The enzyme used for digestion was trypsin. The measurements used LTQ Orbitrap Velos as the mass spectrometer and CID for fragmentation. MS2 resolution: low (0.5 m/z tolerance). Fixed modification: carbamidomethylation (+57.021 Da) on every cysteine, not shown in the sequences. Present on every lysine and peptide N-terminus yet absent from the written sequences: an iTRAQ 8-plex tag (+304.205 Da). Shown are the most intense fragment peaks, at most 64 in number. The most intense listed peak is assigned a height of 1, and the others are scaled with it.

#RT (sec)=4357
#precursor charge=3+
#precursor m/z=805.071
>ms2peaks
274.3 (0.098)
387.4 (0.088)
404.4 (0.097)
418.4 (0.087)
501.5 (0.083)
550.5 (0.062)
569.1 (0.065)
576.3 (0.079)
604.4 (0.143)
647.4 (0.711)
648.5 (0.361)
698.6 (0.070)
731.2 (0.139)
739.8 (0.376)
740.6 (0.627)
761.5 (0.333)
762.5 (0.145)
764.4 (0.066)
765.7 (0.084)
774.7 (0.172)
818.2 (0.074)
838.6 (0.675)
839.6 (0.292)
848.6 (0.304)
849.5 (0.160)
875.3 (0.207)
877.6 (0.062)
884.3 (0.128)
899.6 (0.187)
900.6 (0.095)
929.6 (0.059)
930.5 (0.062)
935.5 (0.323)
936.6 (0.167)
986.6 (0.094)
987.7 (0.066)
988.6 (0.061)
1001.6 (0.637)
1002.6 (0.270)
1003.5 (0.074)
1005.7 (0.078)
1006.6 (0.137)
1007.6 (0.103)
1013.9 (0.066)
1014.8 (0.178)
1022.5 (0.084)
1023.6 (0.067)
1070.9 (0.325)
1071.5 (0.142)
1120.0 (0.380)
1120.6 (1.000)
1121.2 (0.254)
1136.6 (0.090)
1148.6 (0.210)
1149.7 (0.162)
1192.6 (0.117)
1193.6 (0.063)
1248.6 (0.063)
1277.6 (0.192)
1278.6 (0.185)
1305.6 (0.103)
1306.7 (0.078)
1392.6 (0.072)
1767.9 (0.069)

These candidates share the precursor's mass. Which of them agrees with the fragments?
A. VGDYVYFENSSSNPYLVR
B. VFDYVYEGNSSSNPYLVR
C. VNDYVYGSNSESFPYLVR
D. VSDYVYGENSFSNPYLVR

Answer: A (VGDYVYFENSSSNPYLVR).

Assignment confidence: 99%
Peak labels:
  274.3 y2
  387.4 y3
  404.4 b1
  501.5 b6^2
  550.5 y4
  569.1 y10^2
  576.3 b3
  647.4 y5
  648.5 y5 13C
  739.8 b10^2
  761.5 y6
  762.5 y6 13C
  774.7 b11-H2O^2
  818.2 b12-H2O^2
  838.6 b5
  839.6 b5 13C
  848.6 y7
  849.5 y7 13C
  884.3 b13^2
  935.5 y8
  936.6 y8 13C
  1001.6 b6
  1002.6 b6 13C
  1013.9 b15^2
  1022.5 y9
  1023.6 y9 13C
  1070.9 b16^2
  1120.0 b17^2
  1136.6 y10
  1148.6 b7
  1149.7 b7 13C
  1248.6 y11-NH3
  1277.6 b8
  1278.6 b8 13C